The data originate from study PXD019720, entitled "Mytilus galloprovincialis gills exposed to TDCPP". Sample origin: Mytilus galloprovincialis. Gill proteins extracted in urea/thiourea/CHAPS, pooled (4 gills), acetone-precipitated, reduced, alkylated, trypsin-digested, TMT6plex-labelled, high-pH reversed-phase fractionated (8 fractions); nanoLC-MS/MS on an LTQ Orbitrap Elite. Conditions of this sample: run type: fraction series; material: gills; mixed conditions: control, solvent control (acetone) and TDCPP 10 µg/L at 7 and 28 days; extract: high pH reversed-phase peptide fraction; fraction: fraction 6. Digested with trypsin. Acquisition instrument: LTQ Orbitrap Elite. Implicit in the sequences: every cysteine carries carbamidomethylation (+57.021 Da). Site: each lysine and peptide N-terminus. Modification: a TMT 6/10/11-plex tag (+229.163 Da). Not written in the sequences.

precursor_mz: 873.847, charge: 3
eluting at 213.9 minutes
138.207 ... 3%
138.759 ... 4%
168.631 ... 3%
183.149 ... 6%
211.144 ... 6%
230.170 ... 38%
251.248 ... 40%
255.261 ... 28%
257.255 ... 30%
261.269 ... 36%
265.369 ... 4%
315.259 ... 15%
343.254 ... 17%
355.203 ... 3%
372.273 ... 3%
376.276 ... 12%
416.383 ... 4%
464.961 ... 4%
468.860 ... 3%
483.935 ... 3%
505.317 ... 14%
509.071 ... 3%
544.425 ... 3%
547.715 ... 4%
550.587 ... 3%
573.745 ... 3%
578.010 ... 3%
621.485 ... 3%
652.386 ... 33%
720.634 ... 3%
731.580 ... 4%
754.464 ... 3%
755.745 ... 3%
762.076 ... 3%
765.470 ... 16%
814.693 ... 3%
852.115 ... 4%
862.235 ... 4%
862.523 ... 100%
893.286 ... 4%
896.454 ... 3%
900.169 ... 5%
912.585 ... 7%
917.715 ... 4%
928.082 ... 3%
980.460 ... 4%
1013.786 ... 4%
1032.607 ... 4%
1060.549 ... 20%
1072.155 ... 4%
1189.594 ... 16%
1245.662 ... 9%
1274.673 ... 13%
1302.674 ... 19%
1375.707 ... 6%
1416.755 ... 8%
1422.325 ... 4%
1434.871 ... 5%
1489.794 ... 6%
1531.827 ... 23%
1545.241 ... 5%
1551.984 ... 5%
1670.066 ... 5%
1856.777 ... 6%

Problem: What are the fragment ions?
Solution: 376.28 -> y1; 505.32 -> y2; 652.39 -> y3; 765.47 -> y4; 862.52 -> y5; 343.25 -> b1; 912.59 -> b4; 1531.83 -> b9; 315.26 -> a1; 230.17 -> whole tag

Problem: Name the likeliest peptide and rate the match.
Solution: IPKDVFEDELIPLFEK [0.99]